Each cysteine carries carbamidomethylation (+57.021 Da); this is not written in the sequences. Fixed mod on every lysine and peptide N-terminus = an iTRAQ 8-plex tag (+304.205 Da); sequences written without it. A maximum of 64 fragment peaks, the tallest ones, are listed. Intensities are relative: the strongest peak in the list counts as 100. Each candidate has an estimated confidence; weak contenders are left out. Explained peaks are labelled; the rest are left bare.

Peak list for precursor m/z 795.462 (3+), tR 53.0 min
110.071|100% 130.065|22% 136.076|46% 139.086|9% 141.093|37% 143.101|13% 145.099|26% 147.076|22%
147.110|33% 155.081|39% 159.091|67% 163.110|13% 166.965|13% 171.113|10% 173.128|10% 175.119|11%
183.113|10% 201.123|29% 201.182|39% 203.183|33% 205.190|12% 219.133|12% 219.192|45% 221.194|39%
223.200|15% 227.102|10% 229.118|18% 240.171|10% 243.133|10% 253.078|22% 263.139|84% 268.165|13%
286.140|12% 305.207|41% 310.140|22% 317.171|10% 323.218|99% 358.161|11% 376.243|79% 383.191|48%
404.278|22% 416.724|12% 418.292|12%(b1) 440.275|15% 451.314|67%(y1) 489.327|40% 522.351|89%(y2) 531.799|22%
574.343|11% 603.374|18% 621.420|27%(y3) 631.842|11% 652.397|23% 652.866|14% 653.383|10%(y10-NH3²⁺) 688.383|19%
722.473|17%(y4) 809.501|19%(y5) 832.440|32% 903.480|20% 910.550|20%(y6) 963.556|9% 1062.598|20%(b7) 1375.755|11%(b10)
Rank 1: LTSVLEDIEAVTSTVAK
Confidence: secure, 99%
Modified residues: only the fixed ones
Molecular formula: C91[13C]14H182N24[15N]2O35
Calculated mass: 2383.3671 Da
Share of listed intensity explained: 17%
Backbone bonds with an ion: 9 of 16
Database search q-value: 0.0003
Source protein: Putative mucin-5AC (C7M84_005233, A0A423TI79)
Protein positions: 220-236
Taxon: Penaeus vannamei
Neutral mass: 2383.364 Da

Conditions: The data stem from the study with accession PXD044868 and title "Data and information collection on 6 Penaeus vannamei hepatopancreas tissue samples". The origin of the sample is Penaeus vannamei. The proteins had been digested by trypsin. Data were collected on Q Exactive HF.